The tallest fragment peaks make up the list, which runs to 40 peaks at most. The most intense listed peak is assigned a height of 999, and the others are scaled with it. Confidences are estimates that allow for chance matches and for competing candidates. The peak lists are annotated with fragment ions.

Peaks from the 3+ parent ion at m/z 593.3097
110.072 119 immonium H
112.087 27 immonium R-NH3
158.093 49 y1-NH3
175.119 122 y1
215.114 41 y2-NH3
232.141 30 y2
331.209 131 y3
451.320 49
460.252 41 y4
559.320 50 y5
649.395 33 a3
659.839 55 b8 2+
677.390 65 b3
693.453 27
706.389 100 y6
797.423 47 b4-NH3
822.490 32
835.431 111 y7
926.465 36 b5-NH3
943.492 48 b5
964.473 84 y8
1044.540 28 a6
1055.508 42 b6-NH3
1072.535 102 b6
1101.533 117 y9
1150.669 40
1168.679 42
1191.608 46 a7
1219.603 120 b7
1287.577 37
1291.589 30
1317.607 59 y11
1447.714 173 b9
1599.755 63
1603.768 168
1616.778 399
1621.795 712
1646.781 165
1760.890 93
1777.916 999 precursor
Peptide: [TMTpro]-RSEHEEFVEVGR (0.99)
Mods: a TMTpro tag on the N-terminus | Elemental formula: C70[13C]7H121N21[15N]2O25 | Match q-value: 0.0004 | Source protein: cAMP-dependent protein kinase type I-alpha regulatory subunit (PRKAR1A, A0A9F2KTU5) | Position in protein: 307-318 | Precursor neutral mass: 1776.907 Da | Residues the ladder does not order: S2-E3

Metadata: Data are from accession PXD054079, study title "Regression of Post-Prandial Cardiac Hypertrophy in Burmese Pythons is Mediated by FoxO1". In terms of species, the sample is from Python bivittatus. Experimental condition: material: heart ventricle tissue; mixed: pooled feeding timepoints (TMT multiplex). The digestion used trypsin. The experiment used Q Exactive HF-X as its mass spectrometer. Where isotope peaks gave a fragment's charge, it was converted to its singly charged m/z.